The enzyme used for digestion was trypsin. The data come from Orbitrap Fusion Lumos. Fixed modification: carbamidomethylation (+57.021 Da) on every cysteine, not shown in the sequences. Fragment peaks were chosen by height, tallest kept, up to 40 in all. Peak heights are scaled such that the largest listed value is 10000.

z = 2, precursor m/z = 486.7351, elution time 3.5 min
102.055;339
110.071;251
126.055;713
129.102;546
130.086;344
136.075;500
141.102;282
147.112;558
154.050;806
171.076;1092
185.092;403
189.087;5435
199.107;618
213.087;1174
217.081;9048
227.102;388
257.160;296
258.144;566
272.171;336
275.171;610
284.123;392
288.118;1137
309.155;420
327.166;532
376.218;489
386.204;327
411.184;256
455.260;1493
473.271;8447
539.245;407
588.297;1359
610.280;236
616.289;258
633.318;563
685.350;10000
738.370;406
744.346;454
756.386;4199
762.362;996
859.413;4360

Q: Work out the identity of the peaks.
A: y1 at 147.11, y2 at 275.17, y3 at 376.22, y4 at 473.27, y5 at 588.30, y6 at 685.35, y7 at 756.39, b2 at 217.08, b3 at 288.12, y1-H2O at 129.10, y1-NH3 at 130.09, y2-H2O at 257.16, y2-NH3 at 258.14, y4-H2O at 455.26, y7-H2O at 738.37, a2 at 189.09, int PD-CO at 185.09, int PT at 199.11, int PD at 213.09, int APD at 284.12, int PTQ-H2O at 309.16, int PTQ at 327.17, int PDPT at 411.18, int PDPTQ at 539.25, immonium E at 102.06

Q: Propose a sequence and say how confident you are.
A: SEAPDPTQK
Est. probability: 0.99

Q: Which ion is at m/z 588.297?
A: At m/z 588.297: y5, corresponding to the last 5 residues (DPTQK), charge 1+.

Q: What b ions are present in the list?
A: b2 and b3.

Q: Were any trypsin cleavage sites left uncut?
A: Missed cleavages: none.

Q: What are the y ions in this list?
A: y1, y2, y3, y4, y5, y6 and y7.